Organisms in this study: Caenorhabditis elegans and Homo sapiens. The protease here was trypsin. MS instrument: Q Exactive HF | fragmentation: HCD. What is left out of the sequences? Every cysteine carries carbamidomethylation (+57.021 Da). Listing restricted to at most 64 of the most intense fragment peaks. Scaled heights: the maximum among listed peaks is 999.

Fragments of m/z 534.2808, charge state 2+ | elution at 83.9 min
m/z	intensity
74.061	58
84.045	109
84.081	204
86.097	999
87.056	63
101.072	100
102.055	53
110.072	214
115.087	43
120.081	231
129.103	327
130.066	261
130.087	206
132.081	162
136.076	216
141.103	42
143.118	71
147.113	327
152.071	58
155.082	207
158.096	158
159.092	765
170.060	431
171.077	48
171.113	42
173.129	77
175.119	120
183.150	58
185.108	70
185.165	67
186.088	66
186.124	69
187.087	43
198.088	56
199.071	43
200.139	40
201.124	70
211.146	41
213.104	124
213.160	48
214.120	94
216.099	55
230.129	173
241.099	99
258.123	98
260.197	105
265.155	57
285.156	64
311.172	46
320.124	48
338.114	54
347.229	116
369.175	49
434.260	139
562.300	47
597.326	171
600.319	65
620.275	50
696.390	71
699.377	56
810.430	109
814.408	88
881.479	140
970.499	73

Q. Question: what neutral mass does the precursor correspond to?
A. 1066.547 Da, calculated as (m/z − 1.00728) × 2.

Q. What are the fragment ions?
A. imm(K-NH3) = 84.08; imm(L/I) = 86.10; imm(N) = 87.06; y1-H2O = 129.10; y1-NH3 = 130.09; imm(Y) = 136.08; y1 = 147.11; imm(W) = 159.09; int(SL-CO) = 173.13; int(AN) = 186.09; int(NV-CO) = 186.12; int(SL) = 201.12; int(NV) = 214.12; a2 = 230.13; b2 = 258.12; y2 = 260.20; int(ANV) = 285.16; y3 = 347.23; y4 = 434.26; y5 = 597.33; y6 = 696.39; y7 = 810.43; y8 = 881.48

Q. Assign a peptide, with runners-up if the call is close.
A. WANVYSSLK
Confidence in the match: 0.99
Could also be: none found